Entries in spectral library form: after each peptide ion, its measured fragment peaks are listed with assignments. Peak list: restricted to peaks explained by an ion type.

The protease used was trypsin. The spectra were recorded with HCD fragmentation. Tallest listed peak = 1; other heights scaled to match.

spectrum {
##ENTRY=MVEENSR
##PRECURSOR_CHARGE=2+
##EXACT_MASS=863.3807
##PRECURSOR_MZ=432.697
mass/charge	int	annotation
104.053	0.22	M immonium
175.119	0.17	y(1)+
201.123	0.07	int VE-CO
203.121	0.87	a(2)+
229.118	0.08	int VE
231.116	0.14	b(2)+
262.151	0.07	y(2)+
359.167	0.05	y(3)-NH3+
376.194	0.10	y(3)+
505.237	0.21	y(4)+
616.268	0.10	y(5)-H2O+
634.278	1.00	y(5)+
733.346	0.34	y(6)+
}
Chance of being right: 0.99